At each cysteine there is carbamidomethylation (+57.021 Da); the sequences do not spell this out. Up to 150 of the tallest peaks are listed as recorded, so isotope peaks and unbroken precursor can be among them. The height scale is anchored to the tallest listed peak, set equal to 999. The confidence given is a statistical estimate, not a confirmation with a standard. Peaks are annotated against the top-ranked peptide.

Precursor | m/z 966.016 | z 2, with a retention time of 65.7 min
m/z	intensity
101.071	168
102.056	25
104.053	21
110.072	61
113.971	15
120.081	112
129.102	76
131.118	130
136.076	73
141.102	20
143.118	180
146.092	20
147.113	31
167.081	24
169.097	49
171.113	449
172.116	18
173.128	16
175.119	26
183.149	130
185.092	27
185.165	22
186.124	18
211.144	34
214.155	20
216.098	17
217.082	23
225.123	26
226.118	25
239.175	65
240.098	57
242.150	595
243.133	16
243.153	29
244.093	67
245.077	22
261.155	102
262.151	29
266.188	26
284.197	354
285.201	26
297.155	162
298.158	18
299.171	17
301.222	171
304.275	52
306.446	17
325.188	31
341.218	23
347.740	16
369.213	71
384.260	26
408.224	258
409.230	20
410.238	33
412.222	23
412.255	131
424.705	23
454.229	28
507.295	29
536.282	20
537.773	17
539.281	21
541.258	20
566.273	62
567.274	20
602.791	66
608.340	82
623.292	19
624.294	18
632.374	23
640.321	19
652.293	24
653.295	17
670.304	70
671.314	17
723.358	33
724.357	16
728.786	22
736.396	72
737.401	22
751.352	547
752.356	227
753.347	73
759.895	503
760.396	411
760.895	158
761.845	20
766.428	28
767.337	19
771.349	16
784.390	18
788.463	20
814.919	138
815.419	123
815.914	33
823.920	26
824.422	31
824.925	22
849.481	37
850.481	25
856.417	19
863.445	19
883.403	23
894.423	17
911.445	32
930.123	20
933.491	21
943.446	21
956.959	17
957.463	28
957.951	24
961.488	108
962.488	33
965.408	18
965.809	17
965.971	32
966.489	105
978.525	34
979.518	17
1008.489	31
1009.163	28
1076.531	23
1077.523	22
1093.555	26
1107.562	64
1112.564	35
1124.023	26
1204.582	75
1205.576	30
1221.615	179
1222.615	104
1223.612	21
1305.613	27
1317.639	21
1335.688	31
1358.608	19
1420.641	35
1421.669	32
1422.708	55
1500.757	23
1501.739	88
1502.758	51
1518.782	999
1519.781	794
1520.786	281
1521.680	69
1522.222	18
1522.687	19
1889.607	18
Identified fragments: 147.113: y1 | 261.155: y2 | 408.224: y3 | 507.295: y4 | 608.340: y5 | 736.396: y6 | 849.481: y7 | 978.525: y8 | 1107.562: y9 | 1221.615: y10 | 1518.782: y13 | 759.895: y13^2 | 823.920: y14^2 | 171.113: b2 | 284.197: b3 | 412.255: b4 | 129.102: y1-H2O | 1204.582: y10-NH3 | 602.791: y10-NH3^2 | 1500.757: y13-H2O | 1501.739: y13-NH3 | 814.919: y14-H2O^2 | 266.188: b3-H2O | 143.118: a2 | 384.260: a4 | 167.081: internal PS-H2O | 185.092: internal PS | 214.155: internal LQ-CO | 216.098: internal NE-CO | 225.123: internal EI-H2O | 226.118: internal QP | 242.150: internal LQ | 243.133: internal EI | 244.093: internal NE | 341.218: internal VLQ | 412.222: internal PSIN | 541.258: internal PSINE | 670.304: internal PSINEE | 101.071: Imm-Q | 102.056: Imm-E | 120.081: Imm-F | 172.116: b2 M+1 | 243.153: internal LQ M+1 | 285.201: b3 M+1 | 409.230: y3 M+1 | 671.314: internal PSINEE M+1 | 737.401: y6 M+1 | 760.396: y13^2 M+1 | 760.895: y13^2 M+2 | 815.419: y14-H2O^2 M+1 | 815.914: y14-H2O^2 M+2 | 824.422: y14^2 M+1 | 824.925: y14^2 M+2 | 850.481: y7 M+1 | 1205.576: y10-NH3 M+1 | 1222.615: y10 M+1 | 1223.612: y10 M+2 | 1519.781: y13 M+1 | 1520.786: y13 M+2
Top candidate: AVLQPSINEEIQTVFNK picked at isotope +1, probability 90%
Modifications: none
Intensity explained: 66%
Bond coverage: 13 of 16
Observed mass: 1930.017 Da (M+1 peak)

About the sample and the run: The specimen is from Homo sapiens. The digest was prepared with trypsin. Fragmented using HCD.